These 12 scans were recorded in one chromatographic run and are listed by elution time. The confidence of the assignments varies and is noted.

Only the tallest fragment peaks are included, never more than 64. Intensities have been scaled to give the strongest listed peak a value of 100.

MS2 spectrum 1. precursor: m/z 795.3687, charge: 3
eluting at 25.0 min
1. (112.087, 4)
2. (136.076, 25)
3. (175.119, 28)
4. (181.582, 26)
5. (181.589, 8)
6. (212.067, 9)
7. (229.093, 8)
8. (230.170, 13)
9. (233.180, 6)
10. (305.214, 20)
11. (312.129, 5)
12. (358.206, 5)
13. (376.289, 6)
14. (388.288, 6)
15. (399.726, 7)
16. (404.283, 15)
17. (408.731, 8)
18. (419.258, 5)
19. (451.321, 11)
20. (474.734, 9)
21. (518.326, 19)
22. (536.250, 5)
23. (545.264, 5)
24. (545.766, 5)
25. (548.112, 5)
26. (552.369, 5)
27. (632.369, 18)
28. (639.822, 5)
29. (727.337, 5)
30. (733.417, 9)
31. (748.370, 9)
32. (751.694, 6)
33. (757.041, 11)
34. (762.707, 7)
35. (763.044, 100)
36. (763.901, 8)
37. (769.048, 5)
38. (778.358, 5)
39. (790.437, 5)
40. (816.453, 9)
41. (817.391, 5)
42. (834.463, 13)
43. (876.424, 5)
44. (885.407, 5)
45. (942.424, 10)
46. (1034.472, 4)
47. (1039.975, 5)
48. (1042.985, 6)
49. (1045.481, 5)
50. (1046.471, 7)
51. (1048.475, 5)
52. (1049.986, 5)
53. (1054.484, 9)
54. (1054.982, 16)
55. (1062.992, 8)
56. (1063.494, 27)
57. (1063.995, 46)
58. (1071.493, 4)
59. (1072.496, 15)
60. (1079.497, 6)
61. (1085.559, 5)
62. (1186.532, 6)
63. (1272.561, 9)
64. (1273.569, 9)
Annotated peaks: 175.119 y1 | 474.734 y8 2+ | 404.283 b1 | 518.326 b2 | 632.369 b3 | 733.417 b4 | 834.463 b5 | 817.391 y7-NH3 | 816.453 b5-H2O | 376.289 a1 | 762.707 prec-H3PO4 3+ | 112.087 immonium R-NH3 | 136.076 immonium Y | 305.214 tag ion
Suggested sequence: (tmtpro)-VNNTTYSNAS(ph)NSNNSTRR
Match confidence: 0.35
Could also be: (tmtpro)-VNNTTYS(ph)NASNSNNSTRR [0.30]; (tmtpro)-VNNTTY(ph)SNASNSNNSTRR [0.15]
The doubt is over which residue is modified.

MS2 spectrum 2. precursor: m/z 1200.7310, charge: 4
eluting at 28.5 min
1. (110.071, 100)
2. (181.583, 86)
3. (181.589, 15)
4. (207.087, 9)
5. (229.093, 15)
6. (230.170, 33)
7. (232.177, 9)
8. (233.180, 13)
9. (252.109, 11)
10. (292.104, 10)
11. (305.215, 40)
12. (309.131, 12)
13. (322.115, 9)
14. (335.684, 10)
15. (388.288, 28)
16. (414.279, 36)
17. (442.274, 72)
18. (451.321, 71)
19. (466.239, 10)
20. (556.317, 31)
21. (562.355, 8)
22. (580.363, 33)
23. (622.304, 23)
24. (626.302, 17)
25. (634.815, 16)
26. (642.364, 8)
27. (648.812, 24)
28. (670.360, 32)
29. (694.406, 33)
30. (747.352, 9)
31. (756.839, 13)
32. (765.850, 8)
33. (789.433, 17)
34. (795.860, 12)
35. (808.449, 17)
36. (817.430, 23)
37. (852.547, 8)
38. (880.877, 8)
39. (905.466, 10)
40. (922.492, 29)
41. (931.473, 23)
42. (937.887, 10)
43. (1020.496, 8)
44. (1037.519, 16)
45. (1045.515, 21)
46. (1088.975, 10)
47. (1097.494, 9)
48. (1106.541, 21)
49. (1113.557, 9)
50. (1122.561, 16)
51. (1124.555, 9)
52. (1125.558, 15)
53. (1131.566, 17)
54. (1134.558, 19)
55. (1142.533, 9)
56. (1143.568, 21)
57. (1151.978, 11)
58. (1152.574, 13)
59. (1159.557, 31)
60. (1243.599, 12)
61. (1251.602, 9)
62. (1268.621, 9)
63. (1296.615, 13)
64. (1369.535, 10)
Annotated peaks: 451.321 y1 | 580.363 y2 | 694.406 y3 | 808.449 y4 | 922.492 y5 | 1037.519 y6 | 442.274 b1 | 556.317 b2 | 670.360 b3 | 335.684 b3 2+ | 817.430 b4 | 931.473 b5 | 466.239 b5 2+ | 1045.515 b6 | 1159.557 b7 | 1296.615 b8 | 648.812 b8 2+ | 562.355 y2-H2O | 905.466 y5-NH3 | 1020.496 y6-NH3 | 1106.541 y7-H3PO4 | 1243.599 y8-H3PO4 | 622.304 y8-H3PO4 2+ | 937.887 y14-H3PO4 2+ | 1142.533 b7-NH3 | 414.279 a1 | 642.364 a3 | 789.433 a4 | 1131.566 a7 | 1268.621 a8 | 229.093 internal NN | 252.109 internal NH | 309.131 internal NGH | 110.071 immonium H | 305.215 tag ion
Suggested sequence: (tmtpro)-HNNFNNNHM(ox)NNYNGHNNNNNDDDDNGDHS(ph)DNNNEK(tmtpro)
Match confidence: 0.99

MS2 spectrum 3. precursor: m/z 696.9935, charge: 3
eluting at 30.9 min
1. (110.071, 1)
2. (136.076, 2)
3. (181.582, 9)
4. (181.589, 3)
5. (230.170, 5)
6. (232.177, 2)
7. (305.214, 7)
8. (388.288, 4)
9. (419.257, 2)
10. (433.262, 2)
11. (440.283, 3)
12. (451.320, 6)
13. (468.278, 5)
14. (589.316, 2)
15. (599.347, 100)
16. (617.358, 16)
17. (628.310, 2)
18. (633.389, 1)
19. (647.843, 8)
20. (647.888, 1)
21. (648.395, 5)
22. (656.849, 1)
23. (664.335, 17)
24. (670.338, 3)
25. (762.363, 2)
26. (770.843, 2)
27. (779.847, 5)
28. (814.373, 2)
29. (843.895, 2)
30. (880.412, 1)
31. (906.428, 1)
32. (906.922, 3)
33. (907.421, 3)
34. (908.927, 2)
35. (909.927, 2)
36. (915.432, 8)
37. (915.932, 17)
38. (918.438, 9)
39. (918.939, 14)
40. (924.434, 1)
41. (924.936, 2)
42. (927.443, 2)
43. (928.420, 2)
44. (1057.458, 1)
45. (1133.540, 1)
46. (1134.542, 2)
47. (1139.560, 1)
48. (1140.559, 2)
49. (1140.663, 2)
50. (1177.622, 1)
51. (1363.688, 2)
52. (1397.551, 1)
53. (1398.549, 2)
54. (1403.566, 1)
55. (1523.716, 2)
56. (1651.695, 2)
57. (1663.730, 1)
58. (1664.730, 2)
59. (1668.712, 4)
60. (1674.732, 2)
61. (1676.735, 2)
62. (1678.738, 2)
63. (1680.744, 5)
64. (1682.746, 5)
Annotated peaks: 451.320 y1 | 433.262 y5 2+ | 468.278 b1 | 628.310 b2 | 814.373 b4 | 928.420 b5 | 1057.458 b6 | 1177.622 y8-H3PO4 | 589.316 y8-H3PO4 2+ | 1363.688 y10-H3PO4 | 1523.716 y11-H3PO4 | 762.363 y11-H3PO4 2+ | 770.843 b11-H3PO4 2+ | 440.283 a1 | 664.335 prec-H3PO4 3+ | 136.076 immonium Y | 305.214 tag ion
Suggested sequence: (tmtpro)-YC(cam)GENES(ph)SGNRK(tmtpro)
Match confidence: 0.90
Could also be: (tmtpro)-YC(cam)GENESS(ph)GNRK(tmtpro) [0.05]
The doubt is over which residue is modified.

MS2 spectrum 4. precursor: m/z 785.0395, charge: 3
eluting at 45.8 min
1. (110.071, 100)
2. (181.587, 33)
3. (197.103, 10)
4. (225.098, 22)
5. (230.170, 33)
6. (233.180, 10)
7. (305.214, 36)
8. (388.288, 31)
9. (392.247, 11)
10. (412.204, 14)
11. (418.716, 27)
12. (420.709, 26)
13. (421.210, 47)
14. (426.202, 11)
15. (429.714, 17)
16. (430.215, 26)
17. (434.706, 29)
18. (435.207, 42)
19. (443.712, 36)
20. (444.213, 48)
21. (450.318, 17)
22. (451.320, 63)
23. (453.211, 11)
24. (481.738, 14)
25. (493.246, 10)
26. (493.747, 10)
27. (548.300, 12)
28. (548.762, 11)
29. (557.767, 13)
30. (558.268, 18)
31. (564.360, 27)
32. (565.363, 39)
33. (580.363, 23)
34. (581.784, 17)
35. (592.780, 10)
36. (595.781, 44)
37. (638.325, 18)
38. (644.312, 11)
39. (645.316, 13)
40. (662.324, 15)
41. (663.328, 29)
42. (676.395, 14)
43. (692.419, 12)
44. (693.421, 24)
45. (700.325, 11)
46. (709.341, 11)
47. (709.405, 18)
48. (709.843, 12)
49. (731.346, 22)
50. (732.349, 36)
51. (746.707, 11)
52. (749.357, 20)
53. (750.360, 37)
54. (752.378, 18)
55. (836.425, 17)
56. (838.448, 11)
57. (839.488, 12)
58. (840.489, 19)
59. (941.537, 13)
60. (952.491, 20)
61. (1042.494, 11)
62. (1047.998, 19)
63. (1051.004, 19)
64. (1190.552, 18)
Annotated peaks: 451.320 y1 | 580.363 y2 | 709.405 y3 | 838.448 y4 | 952.491 y5 | 836.425 b4 | 418.716 b4 2+ | 638.325 y8-H2O 2+ | 481.738 b6-H3PO4 2+ | 1190.552 b8-H3PO4 | 595.781 b8-H3PO4 2+ | 709.341 b10-H3PO4 2+ | 564.360 a2 | 752.378 prec-H3PO4 3+ | 305.214 tag ion | 709.843 b10-H3PO4 2+ M+1
Suggested sequence: (tmtpro)-MREDGS(ph)NNINEEEK(tmtpro)
Match confidence: 0.99

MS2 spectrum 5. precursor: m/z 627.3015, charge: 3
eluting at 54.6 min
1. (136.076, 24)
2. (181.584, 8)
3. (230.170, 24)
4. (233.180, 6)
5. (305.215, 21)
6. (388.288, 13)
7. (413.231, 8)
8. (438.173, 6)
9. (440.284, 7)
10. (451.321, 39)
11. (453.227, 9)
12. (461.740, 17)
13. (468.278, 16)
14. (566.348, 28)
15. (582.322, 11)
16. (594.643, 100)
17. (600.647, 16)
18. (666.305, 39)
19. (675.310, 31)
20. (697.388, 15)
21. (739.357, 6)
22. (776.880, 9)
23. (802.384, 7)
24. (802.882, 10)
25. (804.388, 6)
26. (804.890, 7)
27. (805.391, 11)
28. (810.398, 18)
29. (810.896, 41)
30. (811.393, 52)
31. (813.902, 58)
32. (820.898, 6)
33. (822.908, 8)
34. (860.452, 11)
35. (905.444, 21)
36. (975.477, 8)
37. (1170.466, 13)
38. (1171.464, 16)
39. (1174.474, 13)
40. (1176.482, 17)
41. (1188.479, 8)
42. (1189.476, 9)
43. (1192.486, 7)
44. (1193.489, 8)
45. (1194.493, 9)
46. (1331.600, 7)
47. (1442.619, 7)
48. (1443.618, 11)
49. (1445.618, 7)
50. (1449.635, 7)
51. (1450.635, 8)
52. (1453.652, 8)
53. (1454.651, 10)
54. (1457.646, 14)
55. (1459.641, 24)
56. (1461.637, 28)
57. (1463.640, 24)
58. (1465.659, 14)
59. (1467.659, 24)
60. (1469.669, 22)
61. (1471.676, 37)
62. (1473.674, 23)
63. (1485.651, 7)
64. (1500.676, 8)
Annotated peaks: 451.321 y1 | 566.348 y2 | 697.388 y3 | 860.452 y4 | 975.477 y5 | 468.278 b1 | 582.322 b2 | 461.740 b5-H3PO4 2+ | 1331.600 b8-H3PO4 | 666.305 b8-H3PO4 2+ | 440.284 a1 | 594.643 prec-H3PO4 3+ | 136.076 immonium Y | 305.215 tag ion
Suggested sequence: (tmtpro)-YNS(ph)RDYMDK(tmtpro)
Match confidence: 0.99

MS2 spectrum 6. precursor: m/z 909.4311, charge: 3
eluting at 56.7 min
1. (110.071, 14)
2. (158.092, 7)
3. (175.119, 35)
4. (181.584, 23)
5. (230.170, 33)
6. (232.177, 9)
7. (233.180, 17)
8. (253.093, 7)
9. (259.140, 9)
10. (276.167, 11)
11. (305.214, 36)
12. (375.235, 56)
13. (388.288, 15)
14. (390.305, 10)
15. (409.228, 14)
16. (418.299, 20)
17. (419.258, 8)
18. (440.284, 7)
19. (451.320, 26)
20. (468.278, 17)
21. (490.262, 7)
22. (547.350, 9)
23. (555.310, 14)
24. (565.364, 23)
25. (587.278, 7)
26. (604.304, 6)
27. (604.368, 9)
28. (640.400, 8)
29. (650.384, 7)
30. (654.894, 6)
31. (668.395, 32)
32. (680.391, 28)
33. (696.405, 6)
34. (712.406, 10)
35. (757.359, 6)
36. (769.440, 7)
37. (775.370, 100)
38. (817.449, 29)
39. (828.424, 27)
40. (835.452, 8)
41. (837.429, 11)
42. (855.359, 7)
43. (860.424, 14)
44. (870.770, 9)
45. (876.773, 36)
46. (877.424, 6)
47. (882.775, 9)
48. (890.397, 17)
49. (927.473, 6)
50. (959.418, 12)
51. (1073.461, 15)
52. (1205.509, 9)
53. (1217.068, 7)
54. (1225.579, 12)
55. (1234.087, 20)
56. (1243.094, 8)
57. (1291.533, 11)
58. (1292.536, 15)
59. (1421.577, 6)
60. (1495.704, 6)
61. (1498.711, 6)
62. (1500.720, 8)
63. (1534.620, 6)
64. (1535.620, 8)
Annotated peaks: 451.320 y1 | 565.364 y2 | 680.391 y3 | 817.449 y4 | 409.228 y4 2+ | 468.278 b1 | 555.310 b2 | 668.395 b3 | 769.440 b4 | 547.350 y2-H2O | 650.384 b3-H2O | 440.284 a1 | 640.400 a3 | 876.773 prec-H3PO4 3+ | 110.071 immonium H | 305.214 tag ion
Suggested sequence: (tmtpro)-YSLTS(ph)NNNDSQTSIHDNK(tmtpro)
Match confidence: 0.60
Could also be: (tmtpro)-YSLTSNNNDS(ph)QTSIHDNK(tmtpro) [0.10]; (tmtpro)-YSLTSNNNDSQTS(ph)IHDNK(tmtpro) [0.10]; (tmtpro)-YSLTSNNNDSQT(ph)SIHDNK(tmtpro) [0.05]
The doubt is over which residue is modified.
Probably mixed in: (tmtpro)-LK(tmtpro)NENESMNS(ph)DGNNDVTR [z=3] - 175.119 y1 | 276.167 y2 | 375.235 y3 | 490.262 y4 | 604.304 y5 | 775.370 y7 | 890.397 y8

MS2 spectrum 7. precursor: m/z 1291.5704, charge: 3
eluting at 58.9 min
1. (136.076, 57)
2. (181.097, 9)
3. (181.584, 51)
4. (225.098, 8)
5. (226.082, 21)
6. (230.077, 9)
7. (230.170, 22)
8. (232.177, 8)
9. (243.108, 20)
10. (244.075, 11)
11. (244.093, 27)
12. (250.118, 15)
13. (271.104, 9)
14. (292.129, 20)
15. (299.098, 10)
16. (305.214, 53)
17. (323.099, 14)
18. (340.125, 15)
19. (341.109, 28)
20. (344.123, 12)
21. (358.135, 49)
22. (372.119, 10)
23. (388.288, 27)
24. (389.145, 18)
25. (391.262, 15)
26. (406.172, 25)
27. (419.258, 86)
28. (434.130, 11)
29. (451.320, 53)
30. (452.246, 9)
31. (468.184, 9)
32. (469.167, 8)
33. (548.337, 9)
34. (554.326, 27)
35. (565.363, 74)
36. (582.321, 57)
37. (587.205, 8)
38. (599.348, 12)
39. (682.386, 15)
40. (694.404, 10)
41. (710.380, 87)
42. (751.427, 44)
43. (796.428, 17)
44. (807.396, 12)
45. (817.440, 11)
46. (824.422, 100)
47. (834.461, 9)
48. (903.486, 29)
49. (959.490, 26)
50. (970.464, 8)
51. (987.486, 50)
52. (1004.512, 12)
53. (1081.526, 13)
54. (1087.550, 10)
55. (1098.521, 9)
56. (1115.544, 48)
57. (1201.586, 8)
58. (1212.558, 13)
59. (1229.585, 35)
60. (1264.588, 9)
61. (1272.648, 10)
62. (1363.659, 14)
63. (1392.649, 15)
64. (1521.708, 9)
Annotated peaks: 451.320 y1 | 565.363 y2 | 694.404 y3 | 751.427 y4 | 419.258 b1 | 582.321 b2 | 710.380 b3 | 824.422 b4 | 987.486 b5 | 1115.544 b6 | 1229.585 b7 | 1392.649 b8 | 548.337 y2-NH3 | 834.461 y5-CH4SO | 1081.526 y7-CH4SO | 807.396 b4-NH3 | 970.464 b5-NH3 | 1098.521 b6-NH3 | 1212.558 b7-NH3 | 391.262 a1 | 554.326 a2 | 682.386 a3 | 796.428 a4 | 959.490 a5 | 1087.550 a6 | 1201.586 a7 | 230.077 internal ND | 243.108 internal QN | 244.093 internal DQ | 292.129 internal YQ | 358.135 internal QND | 406.172 internal YQN | 136.076 immonium Y | 305.214 tag ion
Suggested sequence: (tmtpro)-NYQNYQNYQNDQNDQIVS(ph)NSC(cam)M(ox)GENK(tmtpro)
Match confidence: 0.45
Could also be: (tmtpro)-NYQNYQNYQNDQNDQIVSNS(ph)C(cam)M(ox)GENK(tmtpro) [0.40]
The doubt is over which residue is modified.

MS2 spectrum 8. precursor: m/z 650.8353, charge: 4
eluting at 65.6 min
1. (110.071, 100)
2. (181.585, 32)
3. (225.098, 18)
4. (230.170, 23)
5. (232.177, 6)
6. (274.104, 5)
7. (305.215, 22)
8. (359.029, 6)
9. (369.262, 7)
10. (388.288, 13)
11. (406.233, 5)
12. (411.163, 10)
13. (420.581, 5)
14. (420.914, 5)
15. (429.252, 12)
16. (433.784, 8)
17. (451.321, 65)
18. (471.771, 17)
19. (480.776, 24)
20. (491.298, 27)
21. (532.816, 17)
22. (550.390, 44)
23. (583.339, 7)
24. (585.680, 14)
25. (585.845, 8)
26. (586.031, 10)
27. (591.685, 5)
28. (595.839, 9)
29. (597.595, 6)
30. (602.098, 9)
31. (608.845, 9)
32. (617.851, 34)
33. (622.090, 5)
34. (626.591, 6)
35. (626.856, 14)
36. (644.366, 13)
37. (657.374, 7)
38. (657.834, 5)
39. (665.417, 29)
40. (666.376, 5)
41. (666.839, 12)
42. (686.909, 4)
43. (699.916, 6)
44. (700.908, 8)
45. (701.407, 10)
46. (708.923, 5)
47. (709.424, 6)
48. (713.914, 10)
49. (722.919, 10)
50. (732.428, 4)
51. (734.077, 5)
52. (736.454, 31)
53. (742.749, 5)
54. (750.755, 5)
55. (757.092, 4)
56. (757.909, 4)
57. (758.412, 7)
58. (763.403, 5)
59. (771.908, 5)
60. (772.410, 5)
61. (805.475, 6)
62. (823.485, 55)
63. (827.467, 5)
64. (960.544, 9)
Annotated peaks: 451.321 y1 | 550.390 y2 | 665.417 y3 | 736.454 y4 | 823.485 y5 | 960.544 y6 | 480.776 y6 2+ | 585.845 y8 2+ | 369.262 b1 2+ | 433.784 b2 2+ | 491.298 b3 2+ | 805.475 y5-H2O | 471.771 y6-H2O 2+ | 532.816 b4-H3PO4 2+ | 583.339 b5-H3PO4 2+ | 666.839 b6-H3PO4 2+ | 771.908 b8-H3PO4 2+ | 225.098 internal HS | 274.104 internal SAD | 411.163 internal HSAD | 110.071 immonium H | 305.215 tag ion | 772.410 b8-H3PO4 2+ M+1
Suggested sequence: (tmtpro)-K(tmtpro)EDT(ph)TS(ph)PLHSADVK(tmtpro)
Match confidence: 0.90
Could also be: (tmtpro)-K(tmtpro)EDTT(ph)S(ph)PLHSADVK(tmtpro) [0.05]
The doubt is over which residue is modified.

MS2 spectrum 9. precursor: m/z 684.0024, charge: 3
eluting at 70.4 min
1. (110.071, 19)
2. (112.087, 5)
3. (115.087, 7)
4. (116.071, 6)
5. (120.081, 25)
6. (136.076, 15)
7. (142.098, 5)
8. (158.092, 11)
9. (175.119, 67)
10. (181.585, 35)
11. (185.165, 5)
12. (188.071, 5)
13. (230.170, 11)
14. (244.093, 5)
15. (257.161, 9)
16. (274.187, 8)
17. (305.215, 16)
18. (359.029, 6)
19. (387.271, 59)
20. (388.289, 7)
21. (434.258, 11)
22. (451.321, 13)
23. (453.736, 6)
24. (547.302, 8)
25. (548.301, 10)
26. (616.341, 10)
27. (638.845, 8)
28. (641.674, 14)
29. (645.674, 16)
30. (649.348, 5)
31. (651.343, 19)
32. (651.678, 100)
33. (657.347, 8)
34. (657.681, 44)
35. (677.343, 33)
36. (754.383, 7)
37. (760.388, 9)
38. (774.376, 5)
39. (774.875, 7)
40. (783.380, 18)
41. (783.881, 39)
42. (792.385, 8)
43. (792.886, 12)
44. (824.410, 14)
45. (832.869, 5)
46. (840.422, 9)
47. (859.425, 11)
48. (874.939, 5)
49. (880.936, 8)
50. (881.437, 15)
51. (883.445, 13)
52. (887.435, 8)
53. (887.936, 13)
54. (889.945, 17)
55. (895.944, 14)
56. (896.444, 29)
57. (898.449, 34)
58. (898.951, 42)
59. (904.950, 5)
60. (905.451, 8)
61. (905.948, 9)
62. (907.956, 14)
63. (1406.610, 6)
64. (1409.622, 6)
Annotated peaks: 175.119 y1 | 274.187 y2 | 387.271 y3 | 616.341 y5 | 434.258 b1 | 548.301 b2 | 677.343 b3 | 824.410 b4 | 547.302 b6 2+ | 158.092 y1-NH3 | 257.161 y2-NH3 | 859.425 y8-H3PO4 | 783.380 b11-H3PO4 2+ | 649.348 a3 | 651.343 prec-H3PO4 3+ | 112.087 immonium R-NH3 | 120.081 immonium F | 305.215 tag ion
Suggested sequence: (tmtpro)-ENEFLRSSS(ph)NDLVR
Match confidence: 0.45
Could also be: (tmtpro)-ENEFLRSS(ph)SNDLVR [0.30]; (tmtpro)-ENEFLRS(ph)SSNDLVR [0.25]
The doubt is over which residue is modified.

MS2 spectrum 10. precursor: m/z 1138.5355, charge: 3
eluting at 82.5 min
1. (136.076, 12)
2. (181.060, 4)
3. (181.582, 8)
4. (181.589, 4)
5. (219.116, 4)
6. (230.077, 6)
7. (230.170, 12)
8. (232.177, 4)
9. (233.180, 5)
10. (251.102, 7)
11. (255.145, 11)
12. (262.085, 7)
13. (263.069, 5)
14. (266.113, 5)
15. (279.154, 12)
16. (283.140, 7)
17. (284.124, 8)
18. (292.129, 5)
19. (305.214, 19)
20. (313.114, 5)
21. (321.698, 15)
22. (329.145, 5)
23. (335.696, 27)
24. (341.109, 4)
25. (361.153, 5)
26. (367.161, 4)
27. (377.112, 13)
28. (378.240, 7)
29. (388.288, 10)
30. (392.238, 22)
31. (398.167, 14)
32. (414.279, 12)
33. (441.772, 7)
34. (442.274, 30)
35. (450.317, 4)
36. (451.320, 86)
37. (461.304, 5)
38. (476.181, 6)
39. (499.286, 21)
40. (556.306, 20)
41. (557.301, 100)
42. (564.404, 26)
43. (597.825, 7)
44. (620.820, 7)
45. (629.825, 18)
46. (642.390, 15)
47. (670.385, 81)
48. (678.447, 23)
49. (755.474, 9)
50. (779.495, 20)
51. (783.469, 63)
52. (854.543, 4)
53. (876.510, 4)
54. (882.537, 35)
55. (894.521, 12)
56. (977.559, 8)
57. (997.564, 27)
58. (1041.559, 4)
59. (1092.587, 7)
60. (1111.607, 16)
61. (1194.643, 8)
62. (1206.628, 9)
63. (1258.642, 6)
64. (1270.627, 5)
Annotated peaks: 451.320 y1 | 564.404 y2 | 678.447 y3 | 779.495 y4 | 894.521 y5 | 1041.559 y6 | 1270.627 y8 | 442.274 b1 | 557.301 b2 | 279.154 b2 2+ | 670.385 b3 | 335.696 b3 2+ | 783.469 b4 | 392.238 b4 2+ | 882.537 b5 | 441.772 b5 2+ | 997.564 b6 | 499.286 b6 2+ | 1111.607 b7 | 556.306 b7 2+ | 1258.642 b8 | 629.825 b8 2+ | 876.510 y5-H2O | 977.559 y6-CH4SO | 1092.587 y7-CH4SO | 1206.628 y8-CH4SO | 1194.643 b8-CH4SO | 620.820 b8-H2O 2+ | 414.279 a1 | 642.390 a3 | 755.474 a4 | 854.543 a5 | 230.077 internal DN | 262.085 internal NM(ox) | 263.069 internal DM(ox) | 292.129 internal YQ | 329.145 internal VDN | 361.153 internal NM(ox)V | 377.112 internal DNM(ox) | 476.181 internal VDNM(ox) | 136.076 immonium Y | 305.214 tag ion
Suggested sequence: (tmtpro)-HDIIVDNM(ox)VNS(ph)VDYQNDM(ox)DTNIK(tmtpro)
Match confidence: 0.80
Could also be: (tmtpro)-HDIIVDNM(ox)VNSVDY(ph)QNDM(ox)DTNIK(tmtpro) [0.15]
The doubt is over which residue is modified.

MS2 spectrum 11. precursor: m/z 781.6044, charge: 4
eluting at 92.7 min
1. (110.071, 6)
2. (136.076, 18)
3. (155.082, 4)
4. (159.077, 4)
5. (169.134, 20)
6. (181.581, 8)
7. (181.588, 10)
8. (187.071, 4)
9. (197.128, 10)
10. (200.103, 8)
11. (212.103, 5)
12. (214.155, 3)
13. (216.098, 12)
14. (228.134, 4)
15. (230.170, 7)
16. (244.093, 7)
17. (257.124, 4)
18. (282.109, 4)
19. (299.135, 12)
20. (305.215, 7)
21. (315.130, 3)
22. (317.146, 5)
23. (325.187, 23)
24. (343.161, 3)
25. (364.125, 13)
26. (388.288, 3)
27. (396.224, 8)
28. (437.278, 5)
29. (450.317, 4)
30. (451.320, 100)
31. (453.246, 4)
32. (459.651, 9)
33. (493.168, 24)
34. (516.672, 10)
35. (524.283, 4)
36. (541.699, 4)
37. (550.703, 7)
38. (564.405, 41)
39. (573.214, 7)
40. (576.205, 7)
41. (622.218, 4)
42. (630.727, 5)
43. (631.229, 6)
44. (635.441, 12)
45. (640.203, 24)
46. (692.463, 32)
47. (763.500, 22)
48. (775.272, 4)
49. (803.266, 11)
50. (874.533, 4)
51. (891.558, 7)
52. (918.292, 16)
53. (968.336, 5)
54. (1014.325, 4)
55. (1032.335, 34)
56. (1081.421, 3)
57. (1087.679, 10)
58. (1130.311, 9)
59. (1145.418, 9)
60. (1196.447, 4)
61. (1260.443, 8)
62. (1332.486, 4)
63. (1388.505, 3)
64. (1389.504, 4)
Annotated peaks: 451.320 y1 | 564.405 y2 | 635.441 y3 | 692.463 y4 | 763.500 y5 | 891.558 y6 | 1087.679 y8 | 1130.311 b8 | 874.533 y6-NH3 | 364.125 b3-H3PO4 | 493.168 b4-H3PO4 | 640.203 b5-H3PO4 | 803.266 b6-H3PO4 | 918.292 b7-H3PO4 | 459.651 b7-H3PO4 2+ | 1032.335 b8-H3PO4 | 516.672 b8-H3PO4 2+ | 1145.418 b9-H3PO4 | 573.214 b9-H3PO4 2+ | 1260.443 b10-H3PO4 | 630.727 b10-H3PO4 2+ | 1388.505 b12-H3PO4 | 159.077 internal AS | 169.134 internal PV-CO | 187.071 internal DA | 197.128 internal PV | 200.103 internal QA | 216.098 internal SQ | 228.134 internal NI | 244.093 internal DAG | 257.124 internal QAG | 299.135 internal SQT-H2O | 315.130 internal DAGA | 317.146 internal SQT | 325.187 internal PVQ | 343.161 internal DNI | 396.224 internal PVQA | 453.246 internal PVQAG | 524.283 internal PVQAGA | 110.071 immonium H | 136.076 immonium Y | 305.215 tag ion | 631.229 b10-H3PO4 2+ M+1 | 1389.504 b12-H3PO4 M+1
Suggested sequence: (ac)-S(ph)DHEM(ox)YDNIDAGASQTYPVQAGAIK(tmtpro)
Match confidence: 0.99

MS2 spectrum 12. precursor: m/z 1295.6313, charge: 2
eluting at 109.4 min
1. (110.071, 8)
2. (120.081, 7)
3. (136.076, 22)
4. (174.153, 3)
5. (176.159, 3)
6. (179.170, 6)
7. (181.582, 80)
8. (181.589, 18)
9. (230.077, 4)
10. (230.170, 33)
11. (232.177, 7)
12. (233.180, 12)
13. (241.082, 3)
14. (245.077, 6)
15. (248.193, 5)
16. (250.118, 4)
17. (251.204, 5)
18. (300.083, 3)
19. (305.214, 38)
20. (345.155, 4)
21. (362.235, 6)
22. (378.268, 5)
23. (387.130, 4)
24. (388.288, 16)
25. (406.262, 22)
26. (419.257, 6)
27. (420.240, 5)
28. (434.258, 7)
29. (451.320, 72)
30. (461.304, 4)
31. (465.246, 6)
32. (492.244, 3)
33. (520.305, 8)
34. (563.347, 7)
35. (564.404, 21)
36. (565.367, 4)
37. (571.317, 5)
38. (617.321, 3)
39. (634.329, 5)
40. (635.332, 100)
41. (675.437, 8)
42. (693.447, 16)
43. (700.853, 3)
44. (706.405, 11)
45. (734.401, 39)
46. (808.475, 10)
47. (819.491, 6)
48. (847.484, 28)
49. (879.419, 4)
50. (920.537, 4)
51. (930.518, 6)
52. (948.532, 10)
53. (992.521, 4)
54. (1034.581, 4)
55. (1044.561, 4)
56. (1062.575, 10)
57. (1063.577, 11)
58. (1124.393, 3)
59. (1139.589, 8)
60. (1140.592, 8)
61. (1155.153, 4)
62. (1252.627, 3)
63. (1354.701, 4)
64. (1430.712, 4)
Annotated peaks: 451.320 y1 | 564.404 y2 | 693.447 y3 | 808.475 y4 | 406.262 b1 | 520.305 b2 | 635.332 b3 | 734.401 b4 | 847.484 b5 | 948.532 b6 | 1062.575 b7 | 675.437 y3-H2O | 992.521 y6-H3PO4 | 1139.589 y7-H3PO4 | 634.329 y8-H3PO4 2+ | 1430.712 y9-H3PO4 | 617.321 b3-H2O | 930.518 b6-H2O | 1044.561 b7-H2O | 378.268 a1 | 706.405 a4 | 819.491 a5 | 920.537 a6 | 1034.581 a7 | 230.077 internal ND | 245.077 internal DE | 492.244 internal LTNY | 120.081 immonium F | 136.076 immonium Y | 305.214 tag ion | 1063.577 b7 M+1 | 1140.592 y7-H3PO4 M+1
Suggested sequence: (tmtpro)-TNDVLTNYQFS(ph)DDEIK(tmtpro)
Match confidence: 0.99

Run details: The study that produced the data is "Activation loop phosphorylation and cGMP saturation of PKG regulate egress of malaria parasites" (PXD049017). The sample under study is from Plasmodium falciparum 3D7. The study examines how stimulation loop phosphorylation (T695) and cGMP binding regulate the Plasmodium falciparum cGMP-dependent protein kinase PKG during egress. Schizonts from a PKG-GFP control line and rapamycin-treated T695A and T695E mutant lines were synchronised with compound 2, released for 15 minutes, and profiled by TMTpro 18-plex phosphoproteomics. All conditions are mixed in each run. The sample: strain: 3D7; material: schizonts; treatment: compound 2 for 2 h then washout for 15 min; extract: phosphopeptides (SMOAC TiO2 and Fe-NTA), high pH reversed-phase fraction; tmt mix: PKG-GFP control, pkg T695A and pkg T695E lines (rapamycin treated), 3 biological x 2 technical replicates; fraction: 4. Digestion: trypsin. These are HCD spectra acquired on Orbitrap Eclipse.